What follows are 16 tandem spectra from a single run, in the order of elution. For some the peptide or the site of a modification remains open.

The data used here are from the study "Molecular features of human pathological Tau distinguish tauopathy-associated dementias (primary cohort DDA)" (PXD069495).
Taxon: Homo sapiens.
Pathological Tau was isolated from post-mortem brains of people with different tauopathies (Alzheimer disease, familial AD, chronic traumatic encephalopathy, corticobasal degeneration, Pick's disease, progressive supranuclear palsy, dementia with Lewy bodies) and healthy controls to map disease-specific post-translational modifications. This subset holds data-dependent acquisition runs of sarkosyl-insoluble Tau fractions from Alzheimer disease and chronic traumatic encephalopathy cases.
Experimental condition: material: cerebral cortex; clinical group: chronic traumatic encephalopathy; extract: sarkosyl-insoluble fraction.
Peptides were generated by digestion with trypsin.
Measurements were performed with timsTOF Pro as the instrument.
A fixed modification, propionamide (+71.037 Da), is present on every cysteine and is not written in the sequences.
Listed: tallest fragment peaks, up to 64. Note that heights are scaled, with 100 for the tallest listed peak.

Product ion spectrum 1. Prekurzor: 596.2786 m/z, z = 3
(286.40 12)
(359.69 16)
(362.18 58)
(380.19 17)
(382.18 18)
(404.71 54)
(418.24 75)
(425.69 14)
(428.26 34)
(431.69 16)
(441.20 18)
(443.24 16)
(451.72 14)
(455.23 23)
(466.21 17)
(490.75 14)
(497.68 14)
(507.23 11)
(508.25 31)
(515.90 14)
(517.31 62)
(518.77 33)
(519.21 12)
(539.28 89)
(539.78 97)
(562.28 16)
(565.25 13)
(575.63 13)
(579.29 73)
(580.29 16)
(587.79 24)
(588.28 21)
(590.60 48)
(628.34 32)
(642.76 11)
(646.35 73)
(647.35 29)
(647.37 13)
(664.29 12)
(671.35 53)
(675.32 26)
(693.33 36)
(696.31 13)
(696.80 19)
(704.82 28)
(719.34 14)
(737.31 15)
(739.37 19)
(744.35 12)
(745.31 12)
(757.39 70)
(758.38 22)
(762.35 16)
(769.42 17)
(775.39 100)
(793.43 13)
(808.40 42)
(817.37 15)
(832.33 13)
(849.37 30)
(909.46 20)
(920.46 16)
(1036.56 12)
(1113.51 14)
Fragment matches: -
Assignment: unassigned

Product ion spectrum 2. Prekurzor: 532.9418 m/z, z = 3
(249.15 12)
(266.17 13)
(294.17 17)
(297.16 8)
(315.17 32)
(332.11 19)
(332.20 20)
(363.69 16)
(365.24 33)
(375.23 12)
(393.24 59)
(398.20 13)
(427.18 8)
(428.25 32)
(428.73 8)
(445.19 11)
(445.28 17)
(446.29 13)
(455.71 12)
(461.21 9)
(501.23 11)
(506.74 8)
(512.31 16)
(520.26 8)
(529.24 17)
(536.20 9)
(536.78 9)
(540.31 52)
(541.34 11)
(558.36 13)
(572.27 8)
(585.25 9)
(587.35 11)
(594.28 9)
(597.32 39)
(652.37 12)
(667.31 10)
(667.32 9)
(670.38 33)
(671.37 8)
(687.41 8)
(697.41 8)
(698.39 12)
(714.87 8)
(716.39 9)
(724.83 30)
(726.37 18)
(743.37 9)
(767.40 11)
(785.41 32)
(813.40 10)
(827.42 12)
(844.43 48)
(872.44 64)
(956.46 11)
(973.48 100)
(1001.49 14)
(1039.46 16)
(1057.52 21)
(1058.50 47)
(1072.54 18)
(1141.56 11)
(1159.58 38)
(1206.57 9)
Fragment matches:
y3	332.20
y4	445.28
y5	558.36
y6	687.41
y10	1057.52
b2	294.17
b3	393.24
b4	540.31
b5	597.32
b6	726.37
b6 2+	363.69
b7 2+	398.20
b8 2+	455.71
b9	1039.46
y3-NH3	315.17
y4-NH3	428.25
y5-NH3	541.34
y6-NH3	670.38
y7-NH3	785.41
y10-H2O 2+	520.26
y11-NH3 2+	594.28
b3-H2O	375.23
a3	365.24
a4	512.31
Assignment: RHVFGES[Dehydrated]DELIGQK
Match confidence: tentative, 60%
Competing matches: RHVFGESD[Dehydrated]ELIGQK - doubtful, 30%
The fragments leave the site open.
Protein match: Triosephosphate isomerase (TPI1, P60174)

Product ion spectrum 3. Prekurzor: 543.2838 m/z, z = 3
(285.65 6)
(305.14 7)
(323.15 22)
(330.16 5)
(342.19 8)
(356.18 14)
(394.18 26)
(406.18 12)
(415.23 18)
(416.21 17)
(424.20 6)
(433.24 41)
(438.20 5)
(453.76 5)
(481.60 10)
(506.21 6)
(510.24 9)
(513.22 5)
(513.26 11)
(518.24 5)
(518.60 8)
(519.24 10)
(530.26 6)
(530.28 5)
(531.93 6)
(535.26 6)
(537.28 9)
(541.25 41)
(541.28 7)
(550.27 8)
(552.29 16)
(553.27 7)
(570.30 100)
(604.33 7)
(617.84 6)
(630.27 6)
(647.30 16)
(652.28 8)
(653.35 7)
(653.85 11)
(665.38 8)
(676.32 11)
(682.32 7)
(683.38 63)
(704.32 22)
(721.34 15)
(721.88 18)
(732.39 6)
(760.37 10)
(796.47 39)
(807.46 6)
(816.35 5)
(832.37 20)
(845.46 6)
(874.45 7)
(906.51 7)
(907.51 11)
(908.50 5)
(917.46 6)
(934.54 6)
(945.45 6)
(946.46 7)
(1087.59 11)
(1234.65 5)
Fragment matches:
y4	433.24
y5	570.30
y5 2+	285.65
y6	683.38
y6 2+	342.19
y7	796.47
y9	1087.59
y10	1234.65
y10 2+	617.84
y11 2+	653.35
y12 2+	721.88
b3	323.15
b4	394.18
b5	541.25
b6	704.32
b7	832.37
b8	945.45
y4-H2O	415.23
y4-NH3	416.21
y5-H2O	552.29
y5-NH3	553.27
y6-H2O	665.38
y8-H2O	906.51
y8-NH3	907.51
y8-H2O 2+	453.76
b3-H2O	305.14
b12-NH3 2+	682.32
a6	676.32
a8	917.46
p-H2O 3+	537.28
internal-HQGT	424.20
internal-AFYQ	510.24
internal-HAFY	519.24
b8 13C	946.46
Assignment: GQHAFYQLIHQGTK
Match confidence: confident, 99%
Protein match: Glucose-6-phosphate isomerase (GPI, P06744)

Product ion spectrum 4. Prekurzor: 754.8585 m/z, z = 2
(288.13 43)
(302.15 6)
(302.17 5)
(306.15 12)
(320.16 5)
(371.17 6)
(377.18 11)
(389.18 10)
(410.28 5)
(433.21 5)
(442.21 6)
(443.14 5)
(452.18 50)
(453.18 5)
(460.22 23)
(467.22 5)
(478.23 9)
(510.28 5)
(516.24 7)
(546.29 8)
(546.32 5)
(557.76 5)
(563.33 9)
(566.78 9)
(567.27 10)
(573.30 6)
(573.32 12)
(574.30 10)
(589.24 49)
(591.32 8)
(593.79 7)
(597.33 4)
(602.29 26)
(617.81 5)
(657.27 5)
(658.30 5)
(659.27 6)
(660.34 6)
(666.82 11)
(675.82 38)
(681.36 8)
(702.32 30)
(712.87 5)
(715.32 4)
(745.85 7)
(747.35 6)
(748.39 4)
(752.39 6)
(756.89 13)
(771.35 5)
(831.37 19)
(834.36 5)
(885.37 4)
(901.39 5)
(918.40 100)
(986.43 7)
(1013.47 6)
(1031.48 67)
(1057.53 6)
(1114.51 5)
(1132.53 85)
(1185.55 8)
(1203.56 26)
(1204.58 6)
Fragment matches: -
Assignment: unidentified

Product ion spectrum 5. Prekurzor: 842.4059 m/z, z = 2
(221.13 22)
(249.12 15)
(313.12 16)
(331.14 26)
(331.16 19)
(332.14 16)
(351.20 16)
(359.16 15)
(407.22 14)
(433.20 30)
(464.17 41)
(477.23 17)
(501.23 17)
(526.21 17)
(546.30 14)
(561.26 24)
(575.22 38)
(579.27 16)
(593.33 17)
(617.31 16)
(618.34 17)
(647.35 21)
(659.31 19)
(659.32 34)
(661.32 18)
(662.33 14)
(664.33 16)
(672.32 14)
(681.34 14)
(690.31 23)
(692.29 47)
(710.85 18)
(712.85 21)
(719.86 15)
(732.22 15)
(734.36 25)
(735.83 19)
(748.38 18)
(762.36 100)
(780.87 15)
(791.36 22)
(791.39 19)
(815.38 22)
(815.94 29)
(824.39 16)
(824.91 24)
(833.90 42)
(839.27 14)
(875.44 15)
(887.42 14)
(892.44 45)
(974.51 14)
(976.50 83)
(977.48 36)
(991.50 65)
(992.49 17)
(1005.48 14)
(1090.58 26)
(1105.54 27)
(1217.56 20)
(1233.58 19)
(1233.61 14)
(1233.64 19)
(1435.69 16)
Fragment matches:
y6	661.32
y7	762.36
y8	875.44
y9	976.50
y10	1105.54
y11	1233.61
y11 2+	617.31
y13	1435.69
b2	249.12
b5	579.27
y12-NH3 2+	659.31
b4-H2O	433.20
b5-H2O	561.26
b6-H2O	690.31
b7-H2O	791.36
b9-H2O	1005.48
a2	221.13
p-NH3 2+	833.90
internal-TTQ	331.16
Assignment: TFTTQETITNAET[Formyl]AK
Match confidence: leaning, 80%

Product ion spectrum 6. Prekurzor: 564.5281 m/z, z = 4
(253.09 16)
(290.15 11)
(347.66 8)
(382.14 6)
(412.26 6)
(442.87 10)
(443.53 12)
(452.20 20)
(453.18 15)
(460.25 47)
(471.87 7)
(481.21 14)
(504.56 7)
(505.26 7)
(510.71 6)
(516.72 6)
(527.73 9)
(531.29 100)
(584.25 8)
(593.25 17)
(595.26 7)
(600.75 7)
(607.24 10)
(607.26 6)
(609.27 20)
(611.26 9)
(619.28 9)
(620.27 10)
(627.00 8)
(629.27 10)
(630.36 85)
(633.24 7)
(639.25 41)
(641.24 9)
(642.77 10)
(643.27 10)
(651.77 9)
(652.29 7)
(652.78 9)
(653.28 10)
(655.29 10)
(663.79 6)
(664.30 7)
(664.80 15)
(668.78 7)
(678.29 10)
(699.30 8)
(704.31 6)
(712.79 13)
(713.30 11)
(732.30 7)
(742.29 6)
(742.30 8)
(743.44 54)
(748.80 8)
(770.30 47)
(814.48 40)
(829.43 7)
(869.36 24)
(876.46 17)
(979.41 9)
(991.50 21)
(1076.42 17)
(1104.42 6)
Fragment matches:
y2	290.15
y4	460.25
y5	531.29
y6	630.36
y7	743.44
y8	814.48
b10 2+	527.73
b11 2+	609.27
b12 2+	652.78
b13 3+	481.21
b11-NH3 2+	600.75
b13-NH3 2+	712.79
b12 2+ 13C	653.28
Assignment: N[Ammonia-loss]IDDGTSDRPYSHALVAGIDR
Match confidence: doubtful, 30%

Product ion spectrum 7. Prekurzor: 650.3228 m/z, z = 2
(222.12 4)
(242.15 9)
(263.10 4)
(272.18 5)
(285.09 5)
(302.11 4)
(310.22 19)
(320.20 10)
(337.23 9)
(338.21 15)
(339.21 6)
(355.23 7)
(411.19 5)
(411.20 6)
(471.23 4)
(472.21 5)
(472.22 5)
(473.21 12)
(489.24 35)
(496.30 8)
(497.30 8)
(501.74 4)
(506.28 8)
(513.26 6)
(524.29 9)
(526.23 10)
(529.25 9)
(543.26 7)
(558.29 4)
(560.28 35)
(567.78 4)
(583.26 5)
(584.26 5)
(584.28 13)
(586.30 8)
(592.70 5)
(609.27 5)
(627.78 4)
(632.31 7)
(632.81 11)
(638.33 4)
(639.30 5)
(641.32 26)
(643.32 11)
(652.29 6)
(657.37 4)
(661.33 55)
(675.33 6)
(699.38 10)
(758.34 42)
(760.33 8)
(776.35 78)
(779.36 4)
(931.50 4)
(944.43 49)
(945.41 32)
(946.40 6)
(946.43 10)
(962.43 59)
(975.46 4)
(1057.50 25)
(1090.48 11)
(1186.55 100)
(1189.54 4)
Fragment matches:
y4	489.24
y5	560.28
y6	661.33
y7	776.35
y8	962.43
y10	1186.55
b3	338.21
b4	524.29
y4-H2O	471.23
y4-NH3	472.22
y5-NH3	543.26
y6-H2O	643.32
y7-H2O	758.34
y8-H2O	944.43
y8-NH3	945.41
y8-NH3 2+	473.21
y9-H2O	1057.50
y9-H2O 2+	529.25
b3-H2O	320.20
b4-H2O	506.28
a3	310.22
p-H2O 2+	641.32
internal-WD	302.11
internal-Q[Ammonia-loss]IW	411.20
internal-Q[Ammonia-loss]IWD	526.23
Assignment: LQ[Ammonia-loss]IWDTAGQER
Match confidence: tentative, 55%
Competing matches: LQ[Ammonia-loss]LWDTAGQER - doubtful, 10%
I/L variants: identical fragment masses.

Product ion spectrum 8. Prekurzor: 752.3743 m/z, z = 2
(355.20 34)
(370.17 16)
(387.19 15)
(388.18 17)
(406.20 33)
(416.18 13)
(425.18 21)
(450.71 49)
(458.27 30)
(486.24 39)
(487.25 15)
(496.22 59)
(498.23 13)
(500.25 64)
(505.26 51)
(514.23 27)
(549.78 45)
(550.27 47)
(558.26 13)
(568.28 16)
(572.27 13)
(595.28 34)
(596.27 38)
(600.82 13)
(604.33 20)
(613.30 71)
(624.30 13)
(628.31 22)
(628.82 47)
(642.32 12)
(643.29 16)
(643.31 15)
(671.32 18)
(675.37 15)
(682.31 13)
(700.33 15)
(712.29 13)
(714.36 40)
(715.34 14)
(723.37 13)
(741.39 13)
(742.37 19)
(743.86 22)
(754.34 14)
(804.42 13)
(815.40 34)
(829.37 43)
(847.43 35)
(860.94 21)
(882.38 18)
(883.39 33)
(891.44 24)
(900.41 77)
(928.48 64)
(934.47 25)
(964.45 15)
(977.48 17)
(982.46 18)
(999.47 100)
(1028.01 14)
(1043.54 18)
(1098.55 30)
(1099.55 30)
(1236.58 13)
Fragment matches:
y4	406.20
y5	505.26
y6	604.33
y7	675.37
y8	804.42
y9	891.44
b5	514.23
b6	613.30
b7	700.33
b8	829.37
b9	900.41
b10	999.47
b11	1098.55
y4-H2O	388.18
y5-H2O	487.25
y11-H2O	1043.54
b4-H2O	425.18
b5-H2O	496.22
b6-H2O	595.28
b6-NH3	596.27
b7-H2O	682.31
b9-H2O	882.38
b9-NH3	883.39
b10-NH3	982.46
p-NH3 2+	743.86
internal-AVSE	387.19
b11 13C	1099.55
Assignment: EQANAVSEAVVSSVN
Match confidence: confident, 99%
Protein match: Gamma-synuclein (SNCG, O76070)

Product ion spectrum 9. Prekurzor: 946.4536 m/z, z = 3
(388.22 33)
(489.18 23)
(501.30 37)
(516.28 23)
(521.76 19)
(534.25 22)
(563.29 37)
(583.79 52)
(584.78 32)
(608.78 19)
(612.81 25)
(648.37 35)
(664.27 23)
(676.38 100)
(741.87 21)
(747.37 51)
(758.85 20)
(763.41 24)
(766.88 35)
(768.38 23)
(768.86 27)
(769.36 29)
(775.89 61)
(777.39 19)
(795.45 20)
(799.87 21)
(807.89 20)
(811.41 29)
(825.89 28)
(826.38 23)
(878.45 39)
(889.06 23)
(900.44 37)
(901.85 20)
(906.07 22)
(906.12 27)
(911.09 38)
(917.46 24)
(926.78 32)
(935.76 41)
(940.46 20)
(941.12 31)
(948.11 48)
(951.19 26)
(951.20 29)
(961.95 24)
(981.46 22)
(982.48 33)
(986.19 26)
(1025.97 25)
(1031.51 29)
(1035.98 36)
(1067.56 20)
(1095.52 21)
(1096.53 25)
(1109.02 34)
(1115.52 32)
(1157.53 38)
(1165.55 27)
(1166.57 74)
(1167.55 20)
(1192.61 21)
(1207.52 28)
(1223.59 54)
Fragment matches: -
Assignment: unassigned

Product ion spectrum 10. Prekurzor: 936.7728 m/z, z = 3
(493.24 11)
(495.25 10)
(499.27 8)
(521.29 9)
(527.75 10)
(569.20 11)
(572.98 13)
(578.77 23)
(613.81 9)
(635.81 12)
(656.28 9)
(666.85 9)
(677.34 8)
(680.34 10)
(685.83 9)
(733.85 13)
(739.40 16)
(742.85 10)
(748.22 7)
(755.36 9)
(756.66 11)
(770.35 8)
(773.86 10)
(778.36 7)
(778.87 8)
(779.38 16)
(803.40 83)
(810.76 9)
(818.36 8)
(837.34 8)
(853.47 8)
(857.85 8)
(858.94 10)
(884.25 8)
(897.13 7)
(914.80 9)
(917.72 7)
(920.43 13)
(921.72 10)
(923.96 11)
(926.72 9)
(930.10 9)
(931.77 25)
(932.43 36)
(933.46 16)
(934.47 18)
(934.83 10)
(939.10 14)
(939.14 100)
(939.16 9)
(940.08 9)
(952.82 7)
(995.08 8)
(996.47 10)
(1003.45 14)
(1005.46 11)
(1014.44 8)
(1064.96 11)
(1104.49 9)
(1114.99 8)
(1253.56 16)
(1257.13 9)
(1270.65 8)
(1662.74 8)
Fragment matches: -
Assignment: unidentified

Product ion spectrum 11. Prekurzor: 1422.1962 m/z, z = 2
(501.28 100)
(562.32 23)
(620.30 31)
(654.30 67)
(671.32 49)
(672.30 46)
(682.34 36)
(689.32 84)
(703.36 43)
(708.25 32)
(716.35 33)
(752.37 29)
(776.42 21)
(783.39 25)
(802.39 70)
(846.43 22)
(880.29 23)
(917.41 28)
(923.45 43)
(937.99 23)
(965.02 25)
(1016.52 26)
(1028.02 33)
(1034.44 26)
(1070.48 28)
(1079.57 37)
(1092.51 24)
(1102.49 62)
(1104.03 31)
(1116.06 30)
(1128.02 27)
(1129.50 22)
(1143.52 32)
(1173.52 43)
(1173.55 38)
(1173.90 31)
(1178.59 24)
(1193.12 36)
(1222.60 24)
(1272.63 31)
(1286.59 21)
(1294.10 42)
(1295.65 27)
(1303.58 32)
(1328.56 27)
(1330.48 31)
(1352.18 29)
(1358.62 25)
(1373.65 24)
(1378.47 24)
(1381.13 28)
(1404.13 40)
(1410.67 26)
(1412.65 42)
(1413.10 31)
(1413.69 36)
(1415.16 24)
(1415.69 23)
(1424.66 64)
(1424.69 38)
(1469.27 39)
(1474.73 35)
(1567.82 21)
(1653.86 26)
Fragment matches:
y4	501.28
y7	802.39
y8	917.41
y10	1102.49
y11	1173.52
b7	689.32
b13	1358.62
y21-H2O 2+	1104.03
b7-H2O	671.32
b7-NH3	672.30
Assignment: NMITGTAPLDGCILVVAANDGPM[Oxidation]PQTR as its M+1 isotope
Match confidence: tentative, 55%

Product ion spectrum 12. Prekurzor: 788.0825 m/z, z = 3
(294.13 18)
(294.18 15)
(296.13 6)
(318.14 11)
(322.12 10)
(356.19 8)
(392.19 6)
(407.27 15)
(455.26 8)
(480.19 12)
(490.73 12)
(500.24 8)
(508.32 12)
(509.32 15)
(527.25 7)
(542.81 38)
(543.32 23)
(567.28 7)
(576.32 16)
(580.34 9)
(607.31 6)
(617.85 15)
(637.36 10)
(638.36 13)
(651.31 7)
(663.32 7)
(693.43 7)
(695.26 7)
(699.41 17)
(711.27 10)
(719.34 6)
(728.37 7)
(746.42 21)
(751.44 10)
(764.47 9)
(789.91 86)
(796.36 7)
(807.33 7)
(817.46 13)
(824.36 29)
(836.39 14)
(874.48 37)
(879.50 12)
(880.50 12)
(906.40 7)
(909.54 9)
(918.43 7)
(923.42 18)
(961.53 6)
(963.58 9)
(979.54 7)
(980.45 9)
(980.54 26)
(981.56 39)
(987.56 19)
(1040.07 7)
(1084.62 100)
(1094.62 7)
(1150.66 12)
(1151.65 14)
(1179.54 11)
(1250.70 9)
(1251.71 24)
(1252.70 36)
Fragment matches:
y3	392.19
y5	576.32
y7	746.42
y8	817.46
y9	874.48
y10	987.56
y11	1084.62
y11 2+	542.81
b7	711.27
b8	824.36
b9	923.42
b10	980.45
b12	1179.54
b8-NH3	807.33
b9-NH3	906.40
a8	796.36
internal-VGAQ	356.19
Assignment: NFYGGN[Deamidated]GIVGAQVPLGAGIALACK
Match confidence: fairly confident, 90%
Competing matches: N[Deamidated]FYGGNGIVGAQVPLGAGIALACK - doubtful, 5%
The fragments leave the site open.
Protein match: Pyruvate dehydrogenase E1 component subunit alpha, somatic form, mitochondrial (PDHA1, P08559)

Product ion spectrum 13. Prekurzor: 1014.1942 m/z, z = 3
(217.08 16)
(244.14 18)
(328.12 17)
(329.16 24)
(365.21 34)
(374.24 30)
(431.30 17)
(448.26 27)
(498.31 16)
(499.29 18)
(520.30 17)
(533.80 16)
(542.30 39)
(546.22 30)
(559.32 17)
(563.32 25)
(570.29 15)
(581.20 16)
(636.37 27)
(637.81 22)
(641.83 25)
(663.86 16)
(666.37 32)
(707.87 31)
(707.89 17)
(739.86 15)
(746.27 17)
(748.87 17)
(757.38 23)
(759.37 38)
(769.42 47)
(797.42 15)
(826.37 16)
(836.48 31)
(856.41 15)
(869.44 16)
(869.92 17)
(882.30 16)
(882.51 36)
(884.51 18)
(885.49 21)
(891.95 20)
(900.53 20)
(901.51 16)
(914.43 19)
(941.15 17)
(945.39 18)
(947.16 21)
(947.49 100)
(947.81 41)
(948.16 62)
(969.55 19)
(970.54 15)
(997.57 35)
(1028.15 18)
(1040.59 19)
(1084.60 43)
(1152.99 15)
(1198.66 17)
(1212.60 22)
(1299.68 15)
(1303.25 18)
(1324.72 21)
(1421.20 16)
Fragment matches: -
Assignment: no confident match

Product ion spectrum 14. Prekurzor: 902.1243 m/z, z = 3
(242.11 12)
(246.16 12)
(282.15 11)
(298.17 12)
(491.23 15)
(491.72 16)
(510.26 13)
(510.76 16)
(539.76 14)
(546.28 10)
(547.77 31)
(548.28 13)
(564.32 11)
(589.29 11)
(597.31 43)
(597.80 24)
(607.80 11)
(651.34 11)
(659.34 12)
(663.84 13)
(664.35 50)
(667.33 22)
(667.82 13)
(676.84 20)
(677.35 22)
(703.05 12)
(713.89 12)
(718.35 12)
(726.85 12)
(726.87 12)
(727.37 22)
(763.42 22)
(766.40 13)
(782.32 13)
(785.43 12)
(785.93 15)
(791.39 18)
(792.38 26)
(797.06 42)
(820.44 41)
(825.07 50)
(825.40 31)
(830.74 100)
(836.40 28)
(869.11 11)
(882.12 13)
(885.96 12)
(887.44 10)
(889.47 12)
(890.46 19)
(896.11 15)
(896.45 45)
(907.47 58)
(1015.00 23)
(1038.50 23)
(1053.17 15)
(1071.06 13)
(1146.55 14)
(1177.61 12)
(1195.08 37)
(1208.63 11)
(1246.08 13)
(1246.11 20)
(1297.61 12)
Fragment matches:
y4 2+	282.15
y5	664.35
y6	763.42
y7	820.44
y8	907.47
y9	1038.50
y12	1297.61
y21 2+	1146.55
y22 2+	1195.08
y22 3+	797.06
b6	677.35
y4-NH3	546.28
y8-H2O	889.47
y9-H2O 2+	510.76
b3-H2O	298.17
b6-H2O	659.34
b11-H2O 2+	589.29
b16-NH3 2+	825.40
p-H2O 3+	896.11
p-NH3 3+	896.45
Assignment: LTTPTYGD[Dehydrated]LNHLVSATMSGVTTCLR
Match confidence: doubtful, 15%
Competing matches: LTTPTYGDLNHLVSAT[Dehydrated]MSGVTTCLR - doubtful, 10%; LTTPTYGDLNHLVS[Dehydrated]ATMSGVTTCLR - doubtful, 5%; LTTPT[Dehydrated]YGDLNHLVSATMSGVTTCLR - doubtful, 5%
The fragments leave the site open.

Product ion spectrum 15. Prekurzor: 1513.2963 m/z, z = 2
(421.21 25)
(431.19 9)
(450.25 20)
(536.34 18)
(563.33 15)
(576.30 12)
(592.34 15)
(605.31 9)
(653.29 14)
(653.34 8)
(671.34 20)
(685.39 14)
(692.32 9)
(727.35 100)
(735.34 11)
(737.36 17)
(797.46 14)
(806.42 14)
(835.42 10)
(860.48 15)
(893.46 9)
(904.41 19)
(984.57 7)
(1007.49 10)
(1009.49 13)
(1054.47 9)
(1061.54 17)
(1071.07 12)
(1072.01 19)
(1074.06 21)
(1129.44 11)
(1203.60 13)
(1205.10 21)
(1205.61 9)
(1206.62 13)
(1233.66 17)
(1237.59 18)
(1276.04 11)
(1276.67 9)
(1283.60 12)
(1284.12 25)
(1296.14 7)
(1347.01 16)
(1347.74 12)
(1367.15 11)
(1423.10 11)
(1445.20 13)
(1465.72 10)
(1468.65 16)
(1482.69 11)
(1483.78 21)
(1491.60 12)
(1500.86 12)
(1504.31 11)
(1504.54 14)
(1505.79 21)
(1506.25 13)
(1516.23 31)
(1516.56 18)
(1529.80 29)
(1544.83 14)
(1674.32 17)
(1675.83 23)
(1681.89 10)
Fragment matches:
y8	727.35
b4	450.25
b5	563.33
b10	1007.49
b12	1233.66
y7-NH3	653.29
y15-H2O	1465.72
p-H2O 2+	1504.31
Assignment: HIAQLAGNSDLILPVPAFNVIN[Deamidated]GGSHAGNK
Match confidence: tentative, 50%

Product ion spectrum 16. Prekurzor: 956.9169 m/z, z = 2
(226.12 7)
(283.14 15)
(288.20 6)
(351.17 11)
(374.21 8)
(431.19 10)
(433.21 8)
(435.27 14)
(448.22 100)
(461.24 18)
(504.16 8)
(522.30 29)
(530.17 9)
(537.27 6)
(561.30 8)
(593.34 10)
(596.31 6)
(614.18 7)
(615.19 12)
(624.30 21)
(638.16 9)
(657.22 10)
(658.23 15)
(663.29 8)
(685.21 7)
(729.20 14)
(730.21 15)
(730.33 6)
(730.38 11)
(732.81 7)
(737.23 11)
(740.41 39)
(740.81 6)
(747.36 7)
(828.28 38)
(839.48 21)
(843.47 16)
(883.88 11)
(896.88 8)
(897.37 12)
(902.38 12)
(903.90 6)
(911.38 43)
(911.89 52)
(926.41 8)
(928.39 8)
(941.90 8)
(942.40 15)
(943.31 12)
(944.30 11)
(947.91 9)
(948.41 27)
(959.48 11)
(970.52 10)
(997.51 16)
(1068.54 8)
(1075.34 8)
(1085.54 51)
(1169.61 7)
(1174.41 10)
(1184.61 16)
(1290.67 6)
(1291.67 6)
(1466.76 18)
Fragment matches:
y2	288.20
y3	435.27
y4	522.30
y5	593.34
y6	740.41
y7	839.48
y8	970.52
y9	1085.54
y10	1184.61
y12 2+	740.81
b4	433.21
b6	729.20
b7	828.28
b8	943.31
y9-NH3	1068.54
p-H2O 2+	947.91
p-NH3 2+	948.41
Assignment: FGVEQDVDMVFASFIR, carrying an iron(III) ion in place of three protons (+52.911 Da) at an undetermined site
Match confidence: fairly confident, 90%
Protein match: Pyruvate kinase PKM (PKM, P14618)